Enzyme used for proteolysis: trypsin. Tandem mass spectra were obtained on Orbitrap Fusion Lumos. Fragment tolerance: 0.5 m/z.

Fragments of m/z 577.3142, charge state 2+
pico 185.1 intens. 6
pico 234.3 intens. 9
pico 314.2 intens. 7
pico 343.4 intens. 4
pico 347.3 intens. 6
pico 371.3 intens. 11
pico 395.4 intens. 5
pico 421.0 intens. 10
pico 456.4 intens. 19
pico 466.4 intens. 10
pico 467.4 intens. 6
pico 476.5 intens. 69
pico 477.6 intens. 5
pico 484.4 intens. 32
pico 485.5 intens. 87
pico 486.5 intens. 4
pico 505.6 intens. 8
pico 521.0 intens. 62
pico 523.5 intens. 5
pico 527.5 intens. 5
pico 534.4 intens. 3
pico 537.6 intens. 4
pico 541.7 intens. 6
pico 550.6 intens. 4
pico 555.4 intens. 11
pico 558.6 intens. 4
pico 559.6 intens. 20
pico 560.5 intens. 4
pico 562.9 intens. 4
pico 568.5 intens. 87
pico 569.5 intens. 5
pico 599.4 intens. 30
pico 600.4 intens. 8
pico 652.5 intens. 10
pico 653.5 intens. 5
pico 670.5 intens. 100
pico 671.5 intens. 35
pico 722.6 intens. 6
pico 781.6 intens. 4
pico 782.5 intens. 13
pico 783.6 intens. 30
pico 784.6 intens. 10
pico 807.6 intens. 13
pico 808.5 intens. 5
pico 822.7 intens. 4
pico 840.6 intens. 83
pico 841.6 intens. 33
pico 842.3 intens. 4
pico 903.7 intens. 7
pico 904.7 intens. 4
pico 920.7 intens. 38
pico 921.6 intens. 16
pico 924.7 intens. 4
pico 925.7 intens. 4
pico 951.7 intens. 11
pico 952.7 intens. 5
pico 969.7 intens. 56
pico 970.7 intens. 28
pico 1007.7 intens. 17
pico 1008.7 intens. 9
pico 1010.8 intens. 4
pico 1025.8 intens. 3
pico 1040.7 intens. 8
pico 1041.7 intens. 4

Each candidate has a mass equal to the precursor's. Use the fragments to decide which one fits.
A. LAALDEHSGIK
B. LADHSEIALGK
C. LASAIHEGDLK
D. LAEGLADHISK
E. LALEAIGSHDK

Candidate D.

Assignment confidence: 99%
Annotation: 234.3 [y(2)]; 347.3 [y(3)]; 599.4 [y(5)]; 670.5 [y(6)]; 783.6 [y(7)]; 840.6 [y(8)]; 421.0 [y(8)++]; 969.7 [y(9)]; 485.5 [y(9)++]; 1040.7 [y(10)]; 521.0 [y(10)++]; 185.1 [b(2)]; 314.2 [b(3)]; 371.3 [b(4)]; 555.4 [b(6)]; 807.6 [b(8)]; 920.7 [b(9)]; 1007.7 [b(10)]; 822.7 [y(8)-H2O]; 951.7 [y(9)-H2O]; 343.4 [a(4)]; 456.4 [a(5)]; 527.5 [a(6)]; 466.4 [b(5)-H2O or y(4)-H2O]; 484.4 [y(4) or b(5)]; 652.5 [b(7)-H2O or y(6)-H2O]; 568.5 [prec-H2O++]; 600.4 [y(5) iso1]; 671.5 [y(6) iso1]; 784.6 [y(7) iso1]; 808.5 [b(8) iso1]; 841.6 [y(8) iso1]; 921.6 [b(9) iso1]; 970.7 [y(9) iso1]; 1008.7 [b(10) iso1]; 1041.7 [y(10) iso1]